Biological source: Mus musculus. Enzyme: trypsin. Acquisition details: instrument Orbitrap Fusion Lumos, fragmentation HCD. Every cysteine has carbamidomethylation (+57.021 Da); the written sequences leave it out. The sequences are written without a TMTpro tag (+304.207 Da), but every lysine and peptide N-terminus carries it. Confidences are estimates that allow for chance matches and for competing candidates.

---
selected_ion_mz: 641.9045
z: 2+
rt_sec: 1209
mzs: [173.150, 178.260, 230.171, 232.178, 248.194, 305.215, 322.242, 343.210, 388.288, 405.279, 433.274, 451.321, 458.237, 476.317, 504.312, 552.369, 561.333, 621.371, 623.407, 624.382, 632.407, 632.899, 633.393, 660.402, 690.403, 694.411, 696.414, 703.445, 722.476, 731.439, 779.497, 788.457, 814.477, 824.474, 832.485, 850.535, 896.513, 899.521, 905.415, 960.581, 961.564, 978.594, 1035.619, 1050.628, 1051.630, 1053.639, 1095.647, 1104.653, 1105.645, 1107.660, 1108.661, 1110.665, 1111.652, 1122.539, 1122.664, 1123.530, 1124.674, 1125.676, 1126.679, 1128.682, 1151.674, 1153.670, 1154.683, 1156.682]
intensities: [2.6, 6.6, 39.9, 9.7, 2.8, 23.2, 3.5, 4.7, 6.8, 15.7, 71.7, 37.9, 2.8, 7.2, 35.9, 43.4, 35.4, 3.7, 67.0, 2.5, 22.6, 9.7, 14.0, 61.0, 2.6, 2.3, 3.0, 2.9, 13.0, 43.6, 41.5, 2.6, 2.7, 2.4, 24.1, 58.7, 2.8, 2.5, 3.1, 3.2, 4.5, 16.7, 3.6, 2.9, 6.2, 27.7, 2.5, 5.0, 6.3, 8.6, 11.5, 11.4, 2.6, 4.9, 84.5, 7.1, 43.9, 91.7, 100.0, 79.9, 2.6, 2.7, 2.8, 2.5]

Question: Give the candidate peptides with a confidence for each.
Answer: QAGVATK - almost certain

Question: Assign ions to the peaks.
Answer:
| m/z | ion |
|---|---|
| 305.215 | intact tag |
| 405.279 | a1 |
| 433.274 | b1 |
| 451.321 | y1 |
| 476.317 | a2 |
| 504.312 | b2 |
| 552.369 | y2 |
| 561.333 | b3 |
| 623.407 | y3 |
| 632.407 | a4 |
| 632.899 | prec-H2O++ |
| 633.393 | prec-NH3++ |
| 660.402 | b4 |
| 703.445 | a5 |
| 722.476 | y4 |
| 731.439 | b5 |
| 779.497 | y5 |
| 814.477 | b6-H2O |
| 832.485 | b6 |
| 850.535 | y6 |

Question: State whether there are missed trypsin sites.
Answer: There are none.

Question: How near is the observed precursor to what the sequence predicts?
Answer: A theoretical m/z of 641.9024 puts the error at +3.3 ppm.

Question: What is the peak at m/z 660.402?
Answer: The ion at m/z 660.402 is b4, corresponding to the first 4 residues (QAGV), charge 1+.

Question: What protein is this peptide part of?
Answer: Glycogen debranching enzyme (Agl, F8VPN4), residues 820 to 826.